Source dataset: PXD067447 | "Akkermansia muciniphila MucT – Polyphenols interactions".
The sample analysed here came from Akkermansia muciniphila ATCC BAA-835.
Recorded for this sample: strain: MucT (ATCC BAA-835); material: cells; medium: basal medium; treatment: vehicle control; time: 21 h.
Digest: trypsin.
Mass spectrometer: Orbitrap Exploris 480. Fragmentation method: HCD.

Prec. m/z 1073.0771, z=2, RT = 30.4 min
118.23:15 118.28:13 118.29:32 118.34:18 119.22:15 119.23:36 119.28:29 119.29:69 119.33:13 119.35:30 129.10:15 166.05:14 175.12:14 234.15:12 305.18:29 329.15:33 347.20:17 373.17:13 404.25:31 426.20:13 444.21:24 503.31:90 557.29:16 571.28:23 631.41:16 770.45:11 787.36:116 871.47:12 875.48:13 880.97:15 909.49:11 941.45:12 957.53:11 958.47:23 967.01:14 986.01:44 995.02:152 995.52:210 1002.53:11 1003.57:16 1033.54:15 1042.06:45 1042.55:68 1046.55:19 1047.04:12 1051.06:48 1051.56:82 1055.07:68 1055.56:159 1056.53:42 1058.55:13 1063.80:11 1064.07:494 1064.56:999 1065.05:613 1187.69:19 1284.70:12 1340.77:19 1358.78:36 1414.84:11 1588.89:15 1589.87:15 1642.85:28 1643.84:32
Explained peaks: 175.12 (y1) | 347.20 (y3) | 503.31 (y4) | 1358.78 (y13) | 329.15 (b3) | 571.28 (b5) | 787.36 (b7) | 986.01 (b19 2+) | 1340.77 (y13-H2O) | 1064.56 (p-NH3 2+)
Likeliest peptide: GRDIETDTLGILVSGDRTAR, probable
Explained intensity: 33% | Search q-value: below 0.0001 | Species: Akkermansia muciniphila